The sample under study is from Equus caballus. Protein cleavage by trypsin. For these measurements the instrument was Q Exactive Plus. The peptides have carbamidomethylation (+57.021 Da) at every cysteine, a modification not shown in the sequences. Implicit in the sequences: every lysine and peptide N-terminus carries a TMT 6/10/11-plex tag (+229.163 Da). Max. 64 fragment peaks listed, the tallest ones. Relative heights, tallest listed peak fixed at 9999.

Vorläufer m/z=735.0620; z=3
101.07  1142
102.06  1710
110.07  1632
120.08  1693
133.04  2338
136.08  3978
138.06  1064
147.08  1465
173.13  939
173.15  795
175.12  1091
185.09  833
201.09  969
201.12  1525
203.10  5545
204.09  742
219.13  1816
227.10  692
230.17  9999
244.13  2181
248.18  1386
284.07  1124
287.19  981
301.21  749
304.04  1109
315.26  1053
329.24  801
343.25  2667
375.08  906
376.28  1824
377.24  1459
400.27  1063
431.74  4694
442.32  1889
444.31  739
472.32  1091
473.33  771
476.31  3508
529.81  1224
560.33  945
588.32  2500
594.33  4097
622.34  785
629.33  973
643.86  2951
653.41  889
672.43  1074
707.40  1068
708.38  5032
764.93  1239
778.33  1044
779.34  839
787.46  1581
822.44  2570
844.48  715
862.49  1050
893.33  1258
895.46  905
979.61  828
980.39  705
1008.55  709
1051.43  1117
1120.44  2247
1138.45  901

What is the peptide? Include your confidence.
KCDPVEVELDNQVVT
Reliability: 0.99

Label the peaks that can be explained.
101.07 Imm-Q | 102.06 y1-H2O | 133.04 Imm-C(cam) | 201.12 y2-H2O | 219.13 y2 | 230.17 tag ion | 431.74 b3(2+) | 529.81 b5(2+) | 594.33 b6(2+) | 643.86 b7(2+) | 708.38 b8(2+) | 764.93 b9(2+) | 822.44 b10(2+) | 844.48 b3-H2O | 862.49 b3

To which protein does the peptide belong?
Joining chain of multimeric IgA and IgM (A0A9L0RV55), residues 287 to 301 (other genes whose proteins hold it: 8).

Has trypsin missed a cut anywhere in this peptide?
Count: 1. Location: after K1.